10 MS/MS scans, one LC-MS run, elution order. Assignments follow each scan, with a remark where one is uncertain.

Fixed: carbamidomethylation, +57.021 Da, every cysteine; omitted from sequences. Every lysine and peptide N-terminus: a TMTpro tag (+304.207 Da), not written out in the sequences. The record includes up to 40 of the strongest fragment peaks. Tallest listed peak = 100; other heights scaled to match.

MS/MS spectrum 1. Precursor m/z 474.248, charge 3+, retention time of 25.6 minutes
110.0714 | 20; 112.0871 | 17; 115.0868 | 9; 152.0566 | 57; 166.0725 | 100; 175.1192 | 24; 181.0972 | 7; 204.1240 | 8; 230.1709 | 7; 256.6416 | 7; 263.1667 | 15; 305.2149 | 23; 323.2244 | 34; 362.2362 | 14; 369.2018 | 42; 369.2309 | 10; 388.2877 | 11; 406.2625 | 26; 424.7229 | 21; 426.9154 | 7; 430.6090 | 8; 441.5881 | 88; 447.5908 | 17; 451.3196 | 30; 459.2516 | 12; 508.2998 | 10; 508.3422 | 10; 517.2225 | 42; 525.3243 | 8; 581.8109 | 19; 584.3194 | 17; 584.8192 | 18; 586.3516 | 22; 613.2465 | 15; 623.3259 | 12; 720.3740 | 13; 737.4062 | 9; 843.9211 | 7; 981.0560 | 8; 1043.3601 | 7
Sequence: TPT(+79.97)PDRPPR
Estimated confidence: very high
Formula: C52[13C]7H99N16[15N]2O20P
Intensity explained: 34%
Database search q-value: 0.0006
Source protein: DNA damage-inducible transcript 4 protein (DDIT4, Q9NX09)
Taxon: Homo sapiens
Fragment annotation: Imm-R-NH3 (112.0871) | y1 (175.1192) | y4^2+ (263.1667) | cleaved tag (305.2149) | b1 (406.2625) | parent-H3PO4^3+ (441.5881) | y8-H3PO4^2+ (459.2516) | y4-NH3 (508.2998) | y4 (525.3243) | b3-H3PO4 (586.3516) | y5-NH3 (623.3259) | y6-NH3 (720.3740) | y6 (737.4062)

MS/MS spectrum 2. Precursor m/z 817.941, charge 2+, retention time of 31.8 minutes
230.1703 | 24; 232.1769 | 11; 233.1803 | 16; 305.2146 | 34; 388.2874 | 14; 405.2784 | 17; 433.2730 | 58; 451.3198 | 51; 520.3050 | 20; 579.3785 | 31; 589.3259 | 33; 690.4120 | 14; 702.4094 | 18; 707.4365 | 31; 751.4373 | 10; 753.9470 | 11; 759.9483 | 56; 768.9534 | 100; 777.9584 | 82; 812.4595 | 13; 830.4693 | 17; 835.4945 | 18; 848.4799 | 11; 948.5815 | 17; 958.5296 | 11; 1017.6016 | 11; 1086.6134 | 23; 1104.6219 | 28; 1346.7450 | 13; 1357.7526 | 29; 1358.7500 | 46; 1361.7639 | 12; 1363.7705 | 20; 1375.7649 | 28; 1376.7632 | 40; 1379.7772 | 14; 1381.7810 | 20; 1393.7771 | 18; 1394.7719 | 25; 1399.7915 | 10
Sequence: QSS(+79.97)LQQQK
Estimated confidence: very high
Formula: C54[13C]14H118N15[15N]4O24P
Intensity explained: 46%
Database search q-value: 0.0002
Source protein: Nesprin-1 (SYNE1, Q8NF91)
Taxon: Homo sapiens
Fragment annotation: cleaved tag (305.2146) | a1 (405.2784) | b1 (433.2730) | y1 (451.3198) | b2 (520.3050) | y2 (579.3785) | b3-H3PO4 (589.3259) | y3-NH3 (690.4120) | b4-H3PO4 (702.4094) | y3 (707.4365) | parent-H3PO4^2+ (768.9534) | b5-H3PO4 (830.4693) | y4 (835.4945) | y5 (948.5815) | b6-H3PO4 (958.5296) | y6-H3PO4 (1017.6016)

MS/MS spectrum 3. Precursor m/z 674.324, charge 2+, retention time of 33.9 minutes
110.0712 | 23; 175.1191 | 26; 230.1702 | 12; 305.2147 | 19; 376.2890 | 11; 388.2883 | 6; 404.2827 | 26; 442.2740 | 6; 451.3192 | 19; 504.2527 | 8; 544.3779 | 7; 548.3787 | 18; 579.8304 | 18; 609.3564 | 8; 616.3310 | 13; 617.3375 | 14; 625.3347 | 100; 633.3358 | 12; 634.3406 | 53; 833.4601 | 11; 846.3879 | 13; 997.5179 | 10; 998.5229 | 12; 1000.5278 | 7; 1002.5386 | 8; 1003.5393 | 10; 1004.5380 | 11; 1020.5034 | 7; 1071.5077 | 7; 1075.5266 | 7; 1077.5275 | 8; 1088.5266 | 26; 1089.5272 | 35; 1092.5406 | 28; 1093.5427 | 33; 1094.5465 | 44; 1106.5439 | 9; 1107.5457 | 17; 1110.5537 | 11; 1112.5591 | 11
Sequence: VCS(+79.97)LSNQR
Estimated confidence: very high
Formula: C45[13C]7H92N15[15N]2O20PS
Intensity explained: 33%
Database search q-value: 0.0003
Source protein: Protein ITPRID2 (ITPRID2, P28290)
Taxon: Homo sapiens
Fragment annotation: y1 (175.1191) | cleaved tag (305.2147) | a1 (376.2890) | b1 (404.2827) | y4 (504.2527) | y5 (617.3375) | parent-H3PO4^2+ (625.3347) | b3-H3PO4 (633.3358) | b5-H3PO4 (833.4601) | y7-H3PO4 (846.3879)

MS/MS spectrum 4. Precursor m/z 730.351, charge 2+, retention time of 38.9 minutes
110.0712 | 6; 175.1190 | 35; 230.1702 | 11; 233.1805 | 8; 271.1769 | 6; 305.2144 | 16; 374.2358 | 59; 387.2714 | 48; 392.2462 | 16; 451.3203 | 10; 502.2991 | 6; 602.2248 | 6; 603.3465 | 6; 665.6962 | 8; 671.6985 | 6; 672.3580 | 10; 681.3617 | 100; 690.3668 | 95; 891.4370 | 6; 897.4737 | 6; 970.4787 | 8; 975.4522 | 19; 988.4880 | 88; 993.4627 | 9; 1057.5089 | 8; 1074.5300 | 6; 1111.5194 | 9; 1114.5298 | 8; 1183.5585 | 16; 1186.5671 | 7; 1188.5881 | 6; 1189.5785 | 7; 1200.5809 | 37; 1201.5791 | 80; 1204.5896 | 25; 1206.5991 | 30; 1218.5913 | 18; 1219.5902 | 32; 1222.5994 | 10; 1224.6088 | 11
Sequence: S(+79.97)PCQTDVLR
Estimated confidence: very high
Formula: C51[13C]7H100N15[15N]2O22PS
Intensity explained: 39%
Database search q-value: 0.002
Source protein: Interferon-induced protein with tetratricopeptide repeats 3 (IFIT3, O14879)
Taxon: Homo sapiens
Fragment annotation: y1 (175.1190) | y2-NH3 (271.1769) | cleaved tag (305.2144) | y3 (387.2714) | y4 (502.2991) | int. PCQTD (602.2248) | y5 (603.3465) | parent-H3PO4^2+ (681.3617) | y7 (891.4370) | y8-H2O (970.4787) | b6-H3PO4 (975.4522) | y8 (988.4880) | b7-H3PO4 (1074.5300)

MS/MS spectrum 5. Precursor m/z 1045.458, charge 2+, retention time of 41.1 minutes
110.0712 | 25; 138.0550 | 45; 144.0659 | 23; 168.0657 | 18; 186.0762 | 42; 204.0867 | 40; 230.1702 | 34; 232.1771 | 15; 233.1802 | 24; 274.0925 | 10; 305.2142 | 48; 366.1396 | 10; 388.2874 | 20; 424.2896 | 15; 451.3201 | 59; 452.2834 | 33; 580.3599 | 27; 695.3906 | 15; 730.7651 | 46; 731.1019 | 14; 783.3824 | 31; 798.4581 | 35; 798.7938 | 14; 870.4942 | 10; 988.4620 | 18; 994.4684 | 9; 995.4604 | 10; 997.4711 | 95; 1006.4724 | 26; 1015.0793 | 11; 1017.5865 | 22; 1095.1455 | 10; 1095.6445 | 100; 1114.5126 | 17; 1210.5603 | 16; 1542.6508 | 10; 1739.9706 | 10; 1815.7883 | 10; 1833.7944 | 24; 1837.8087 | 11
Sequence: FSEDSQDS(+79.97)DDEK
Estimated confidence: moderate
Other possibilities: FSEDS(+79.97)QDSDDEK (very low)
Source protein: Isoform 4 of Prostaglandin E synthase 3 (PTGES3, Q15185-4)
Taxon: Homo sapiens
Fragment annotation under the best match: cleaved tag (305.2142) | a1 (424.2896) | y1 (451.3201) | b1 (452.2834) | y2 (580.3599) | y3 (695.3906) | b4 (783.3824) | y6-H3PO4 (994.4684)

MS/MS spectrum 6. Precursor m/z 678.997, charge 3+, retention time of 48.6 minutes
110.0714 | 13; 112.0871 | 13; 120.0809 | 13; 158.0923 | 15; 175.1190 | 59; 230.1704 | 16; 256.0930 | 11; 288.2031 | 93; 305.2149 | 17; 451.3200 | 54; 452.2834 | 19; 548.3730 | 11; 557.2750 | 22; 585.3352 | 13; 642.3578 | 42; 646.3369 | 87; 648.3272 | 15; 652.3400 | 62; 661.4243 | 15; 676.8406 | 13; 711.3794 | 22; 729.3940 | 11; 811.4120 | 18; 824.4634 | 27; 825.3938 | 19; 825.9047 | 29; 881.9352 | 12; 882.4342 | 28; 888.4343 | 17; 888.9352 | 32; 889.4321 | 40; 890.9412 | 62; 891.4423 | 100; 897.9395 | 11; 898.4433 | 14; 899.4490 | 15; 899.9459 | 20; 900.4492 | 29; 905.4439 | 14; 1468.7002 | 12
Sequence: FCSNSGRLS(+79.97)GPAELR
Estimated confidence: high
Formula: C76[13C]7H137N24[15N]2O29PS
Intensity explained: 41%
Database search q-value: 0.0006
Source protein: Melanoma inhibitory activity protein 2 (MIA2, Q96PC5)
Taxon: Homo sapiens
Fragment annotation: Imm-R-NH3 (112.0871) | Imm-F (120.0809) | y1-NH3 (158.0923) | y1 (175.1190) | y2 (288.2031) | cleaved tag (305.2149) | b1 (452.2834) | b7^2+ (557.2750) | y5 (585.3352) | y6 (642.3578) | parent-H3PO4^3+ (646.3369) | b9-H3PO4^2+ (648.3272) | b10-H3PO4^2+ (676.8406) | y7-H3PO4 (711.3794) | y8-H3PO4 (824.4634)

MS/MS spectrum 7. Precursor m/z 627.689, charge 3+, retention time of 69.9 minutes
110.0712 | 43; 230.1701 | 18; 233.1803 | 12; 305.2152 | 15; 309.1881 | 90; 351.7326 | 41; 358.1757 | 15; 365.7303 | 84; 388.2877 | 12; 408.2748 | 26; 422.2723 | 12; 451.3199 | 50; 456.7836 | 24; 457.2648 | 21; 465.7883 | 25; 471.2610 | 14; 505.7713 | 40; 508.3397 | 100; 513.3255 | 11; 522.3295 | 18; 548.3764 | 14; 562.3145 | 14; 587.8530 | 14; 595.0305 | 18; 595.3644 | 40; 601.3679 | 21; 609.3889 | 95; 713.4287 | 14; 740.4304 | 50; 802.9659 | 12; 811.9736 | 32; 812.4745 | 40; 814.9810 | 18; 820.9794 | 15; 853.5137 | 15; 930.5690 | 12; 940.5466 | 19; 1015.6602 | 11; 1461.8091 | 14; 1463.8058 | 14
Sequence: RSS(+79.97)LLSLMTGK
Estimated confidence: high
Other possibilities: RS(+79.97)SLLSLMTGK (very low)
Formula: C66[13C]14H144N17[15N]4O25PS
Intensity explained: 61%
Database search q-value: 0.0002
Source protein: Rab11 family-interacting protein 1 (RAB11FIP1, Q6WKZ4)
Taxon: Homo sapiens
Fragment annotation under the best match: cleaved tag (305.2152) | b3-H3PO4^2+ (309.1881) | b3^2+ (358.1757) | b4-H3PO4^2+ (365.7303) | b5-H3PO4^2+ (422.2723) | y1 (451.3199) | b6-H3PO4^2+ (465.7883) | b5^2+ (471.2610) | b6-H2O^2+ (505.7713) | y2 (508.3397) | b7-H3PO4^2+ (522.3295) | b7-H2O^2+ (562.3145) | b8-H3PO4^2+ (587.8530) | parent-H3PO4^3+ (595.0305) | y3 (609.3889) | y4 (740.4304) | y5 (853.5137) | b6-H3PO4 (930.5690) | y6 (940.5466)

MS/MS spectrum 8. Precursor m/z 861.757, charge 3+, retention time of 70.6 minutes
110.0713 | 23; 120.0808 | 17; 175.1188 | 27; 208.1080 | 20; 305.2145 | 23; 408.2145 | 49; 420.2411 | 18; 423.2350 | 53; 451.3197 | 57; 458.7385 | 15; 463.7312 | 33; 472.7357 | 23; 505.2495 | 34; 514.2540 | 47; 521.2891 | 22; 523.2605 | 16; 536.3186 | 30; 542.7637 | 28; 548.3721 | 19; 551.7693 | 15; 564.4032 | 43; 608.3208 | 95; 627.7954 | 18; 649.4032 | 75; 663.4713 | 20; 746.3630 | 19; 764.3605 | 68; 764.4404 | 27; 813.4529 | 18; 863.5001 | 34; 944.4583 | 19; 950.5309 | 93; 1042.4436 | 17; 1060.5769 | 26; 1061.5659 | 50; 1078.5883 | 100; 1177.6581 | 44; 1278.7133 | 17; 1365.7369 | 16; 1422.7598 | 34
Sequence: DTSSS(+79.97)PTTGSTVQSVDLIFTR
Estimated confidence: moderate
Other possibilities: DTSS(+79.97)SPTTGSTVQSVDLIFTR (very low)
Source protein: RWD domain-containing protein 2B (RWDD2B, P57060)
Taxon: Homo sapiens
Fragment annotation under the best match: Imm-F (120.0808) | y1 (175.1188) | cleaved tag (305.2145) | b1 (420.2411) | y3 (423.2350) | b2 (521.2891) | y4 (536.3186) | b3 (608.3208) | y5 (649.4032) | y7 (863.5001) | y8 (950.5309) | b7-H2O (1042.4436) | y9-H2O (1060.5769) | y9-NH3 (1061.5659) | y9 (1078.5883) | y10 (1177.6581) | y11 (1278.7133) | y12 (1365.7369) | y13 (1422.7598)

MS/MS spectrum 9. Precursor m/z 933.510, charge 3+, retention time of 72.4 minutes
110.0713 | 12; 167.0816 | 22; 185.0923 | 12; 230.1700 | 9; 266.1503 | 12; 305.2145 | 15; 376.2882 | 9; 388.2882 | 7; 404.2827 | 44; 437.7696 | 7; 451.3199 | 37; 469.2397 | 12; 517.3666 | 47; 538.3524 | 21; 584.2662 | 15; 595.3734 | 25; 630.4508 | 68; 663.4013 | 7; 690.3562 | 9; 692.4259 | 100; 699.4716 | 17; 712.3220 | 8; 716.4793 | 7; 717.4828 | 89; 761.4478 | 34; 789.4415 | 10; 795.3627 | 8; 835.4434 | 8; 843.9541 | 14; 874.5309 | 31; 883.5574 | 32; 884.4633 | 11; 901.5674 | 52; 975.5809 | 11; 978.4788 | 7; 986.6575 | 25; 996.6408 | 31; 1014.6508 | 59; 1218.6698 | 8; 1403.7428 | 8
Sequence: VLLSPSIPSVGQDQTLS(+79.97)PGSK
Estimated confidence: very high
Formula: C108[13C]14H207N26[15N]4O41P
Intensity explained: 88%
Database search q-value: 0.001
Source protein: Apoptosis-stimulating of p53 protein 2 (TP53BP2, Q13625)
Taxon: Homo sapiens
Fragment annotation: int. SP-H2O (167.0816) | int. SP (185.0923) | cleaved tag (305.2145) | a1 (376.2882) | b1 (404.2827) | y6-H3PO4^2+ (437.7696) | y1 (451.3199) | int. PSVGQ (469.2397) | b2 (517.3666) | y2 (538.3524) | int. PSVGQD (584.2662) | y3 (595.3734) | b3 (630.4508) | y4 (692.4259) | b4-H2O (699.4716) | b4 (717.4828) | y5-H3PO4 (761.4478) | y14-H3PO4^2+ (843.9541) | y6-H3PO4 (874.5309) | b6-H2O (883.5574) | b6 (901.5674) | y7-H3PO4 (975.5809) | a7 (986.6575) | b7-H2O (996.6408) | b7 (1014.6508) | y9-H3PO4 (1218.6698) | y11-H3PO4 (1403.7428)

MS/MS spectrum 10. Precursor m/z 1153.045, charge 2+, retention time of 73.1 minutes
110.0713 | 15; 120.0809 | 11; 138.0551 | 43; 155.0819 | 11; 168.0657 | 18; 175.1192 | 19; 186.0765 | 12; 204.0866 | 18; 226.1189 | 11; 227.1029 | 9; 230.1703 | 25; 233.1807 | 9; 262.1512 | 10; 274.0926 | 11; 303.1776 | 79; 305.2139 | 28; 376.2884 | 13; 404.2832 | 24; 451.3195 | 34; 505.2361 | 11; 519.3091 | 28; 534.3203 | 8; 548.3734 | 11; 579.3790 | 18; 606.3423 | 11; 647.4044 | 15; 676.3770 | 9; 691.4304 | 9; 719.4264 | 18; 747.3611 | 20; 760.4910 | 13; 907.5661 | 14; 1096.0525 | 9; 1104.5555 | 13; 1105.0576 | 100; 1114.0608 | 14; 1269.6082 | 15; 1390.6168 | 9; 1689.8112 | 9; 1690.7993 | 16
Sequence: VDSLVS(+79.97)LSEEDLESDQR
Estimated confidence: moderate
Other possibilities: VDSLVSLS(+79.97)EEDLESDQR (very low)
Source protein: A-kinase anchor protein 13 (AKAP13, Q12802)
Taxon: Homo sapiens
Fragment annotation under the best match: y1 (175.1192) | y2 (303.1776) | cleaved tag (305.2139) | a1 (376.2884) | b1 (404.2832) | y4 (505.2361) | b2 (519.3091) | b3 (606.3423) | a4 (691.4304) | b4 (719.4264) | y6 (747.3611)

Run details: The sample derives from Homo sapiens. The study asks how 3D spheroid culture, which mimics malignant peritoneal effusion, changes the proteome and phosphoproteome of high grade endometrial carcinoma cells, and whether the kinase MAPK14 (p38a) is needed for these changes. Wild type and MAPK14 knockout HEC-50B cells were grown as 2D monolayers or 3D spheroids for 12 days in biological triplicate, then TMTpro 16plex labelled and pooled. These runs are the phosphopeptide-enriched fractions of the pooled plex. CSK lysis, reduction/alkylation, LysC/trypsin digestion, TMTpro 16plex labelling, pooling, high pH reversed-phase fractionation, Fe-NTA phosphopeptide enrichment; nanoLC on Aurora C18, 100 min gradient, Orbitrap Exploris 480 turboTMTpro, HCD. Sample conditions: strain: HEC-50B; material: cells; time: 12 days culture; extract: phosphopeptides (Fe-NTA enrichment); mixed conditions: wild type and MAPK14 knockout, 2D monolayer and 3D spheroid; fraction: 4. The proteins underwent trypsin digestion. Fragmentation: HCD; instrument: Orbitrap Exploris 480.